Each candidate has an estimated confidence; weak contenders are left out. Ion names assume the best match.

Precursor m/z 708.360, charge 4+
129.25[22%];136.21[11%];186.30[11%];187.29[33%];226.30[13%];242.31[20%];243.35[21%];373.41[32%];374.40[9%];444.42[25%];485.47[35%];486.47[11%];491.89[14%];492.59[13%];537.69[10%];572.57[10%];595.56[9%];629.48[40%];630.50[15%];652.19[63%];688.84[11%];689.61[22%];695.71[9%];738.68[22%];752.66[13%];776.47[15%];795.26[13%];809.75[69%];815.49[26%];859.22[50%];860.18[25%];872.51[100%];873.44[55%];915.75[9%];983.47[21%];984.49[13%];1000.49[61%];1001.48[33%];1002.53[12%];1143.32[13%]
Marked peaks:
- 373.41: y(3)
- 187.29: y(3)(2+)
- 444.42: y(4)
- 572.57: y(5)
- 629.48: y(6)
- 815.49: y(8)
- 872.51: y(9)
- 1000.49: y(10)
- 129.25: b(2)
- 242.31: b(3)
- 752.66: b(14)(2+)
- 809.75: b(15)(2+)
- 859.22: b(16)(2+)
- 915.75: b(17)(2+)
- 136.21: Imm-Y
- 374.40: y(3) isotope
- 630.50: y(6) isotope
- 873.44: y(9) isotope
- 1001.48: y(10) isotope
Best match: AGIPKEEVKEAYMGNVLQGGEGQAPTR as its M+1 isotope
Certainty: 75%
Competing matches: AGIPKEEVKEAYMGN[+0.9840]VLQGGEGQAPTR, probability 5%
Protein match: Acetyl-CoA acetyltransferase, mitochondrial (ACAT1, P24752)
Position in protein: 79-105
Protein's organism: Homo sapiens

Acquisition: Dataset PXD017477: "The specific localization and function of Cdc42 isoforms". This sample is of Homo sapiens origin. Conditions of this sample: strain: HEK; material: cell lysate; extract: GFP-Trap immunoprecipitation, on-bead trypsin/LysC digest; time: 2 days after transfection. Proteins were proteolysed with trypsin. Tandem mass spectra were obtained on Orbitrap Fusion by means of HCD fragmentation. Fragment tolerance: 0.5 m/z.